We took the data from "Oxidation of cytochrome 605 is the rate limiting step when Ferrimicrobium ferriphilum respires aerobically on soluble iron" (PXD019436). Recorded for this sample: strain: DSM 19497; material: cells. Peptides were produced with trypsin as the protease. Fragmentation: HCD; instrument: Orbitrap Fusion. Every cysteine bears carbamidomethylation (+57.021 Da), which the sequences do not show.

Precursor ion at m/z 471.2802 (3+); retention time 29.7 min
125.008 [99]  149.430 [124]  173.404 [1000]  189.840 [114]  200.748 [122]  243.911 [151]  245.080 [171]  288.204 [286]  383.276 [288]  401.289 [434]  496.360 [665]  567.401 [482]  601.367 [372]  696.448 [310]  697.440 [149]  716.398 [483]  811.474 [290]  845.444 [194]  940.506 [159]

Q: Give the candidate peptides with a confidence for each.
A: RIIIAEDEAIIR
Confidence: 99%

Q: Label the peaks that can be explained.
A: 245.080 (int(ED)); 288.204 (y2); 383.276 (b3); 401.289 (y3); 496.360 (b4); 567.401 (b5); 601.367 (y5); 696.448 (b6); 716.398 (y6); 811.474 (b7); 845.444 (y7); 940.506 (b8)

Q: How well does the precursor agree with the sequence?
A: Theory gives m/z 471.2804; the error is then -0.5 ppm.

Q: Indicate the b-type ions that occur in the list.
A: b3, b4, b5, b6, b7 and b8.

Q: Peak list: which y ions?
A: y2, y3, y5, y6 and y7.